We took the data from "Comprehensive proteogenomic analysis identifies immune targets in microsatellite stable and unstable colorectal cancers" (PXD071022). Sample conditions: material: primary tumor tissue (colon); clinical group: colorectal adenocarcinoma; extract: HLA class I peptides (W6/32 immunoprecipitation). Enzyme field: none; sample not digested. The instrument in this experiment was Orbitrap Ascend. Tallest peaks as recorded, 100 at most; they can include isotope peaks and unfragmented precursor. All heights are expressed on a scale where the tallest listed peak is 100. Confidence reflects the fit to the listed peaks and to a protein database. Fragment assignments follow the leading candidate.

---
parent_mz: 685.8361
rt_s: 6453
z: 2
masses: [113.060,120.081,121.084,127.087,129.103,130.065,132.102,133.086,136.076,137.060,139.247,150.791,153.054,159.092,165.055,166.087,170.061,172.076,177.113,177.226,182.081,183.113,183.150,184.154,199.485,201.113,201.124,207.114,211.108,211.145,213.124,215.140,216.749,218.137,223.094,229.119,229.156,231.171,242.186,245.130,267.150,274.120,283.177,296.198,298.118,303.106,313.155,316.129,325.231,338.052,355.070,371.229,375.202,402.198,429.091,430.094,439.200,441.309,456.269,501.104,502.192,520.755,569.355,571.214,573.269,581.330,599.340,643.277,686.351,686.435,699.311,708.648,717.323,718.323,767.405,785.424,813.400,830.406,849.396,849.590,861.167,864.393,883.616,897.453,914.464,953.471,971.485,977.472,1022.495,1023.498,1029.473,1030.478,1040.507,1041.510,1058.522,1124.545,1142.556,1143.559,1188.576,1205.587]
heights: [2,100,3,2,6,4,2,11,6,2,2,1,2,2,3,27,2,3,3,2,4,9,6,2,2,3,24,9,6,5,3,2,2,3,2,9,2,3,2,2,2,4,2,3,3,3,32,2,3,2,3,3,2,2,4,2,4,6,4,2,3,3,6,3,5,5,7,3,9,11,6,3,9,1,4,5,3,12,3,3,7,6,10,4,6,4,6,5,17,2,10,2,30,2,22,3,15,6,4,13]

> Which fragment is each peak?
  166.087 y(1)
  313.155 y(2)
  1029.473 y(8)
  1142.556 y(9)
  229.119 b(2)
  599.340 b(5)
  785.424 b(6)
  914.464 b(7)
  971.485 b(8)
  1058.522 b(9)
  1205.587 b(10)
  439.200 y(4)-H2O
  1124.545 y(9)-H2O
  211.108 b(2)-H2O
  581.330 b(5)-H2O
  767.405 b(6)-H2O
  953.471 b(8)-H2O
  1040.507 b(9)-H2O
  520.755 b(9)-H2O++
  201.124 a(2)
  242.186 IK internal
  298.118 EW-H2O internal
  316.129 EW internal
  371.229 IKE internal
  502.192 EWEG internal
  573.269 KEWE internal
  120.081 imm F
  159.092 imm W
  121.084 imm F isotope
  1030.478 y(8) isotope
  1041.510 b(9)-H2O isotope
  1143.559 y(9) isotope

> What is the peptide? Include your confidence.
EVIKEWEGSFF
Certainty: 99%
Lower-ranked matches: none

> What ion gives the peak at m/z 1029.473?
mz=1029.473; ion=y(8); description=the last 8 residues (KEWEGSFF), charge 1+

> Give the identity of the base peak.
It is imm F at m/z 120.081: the immonium ion of phenylalanine.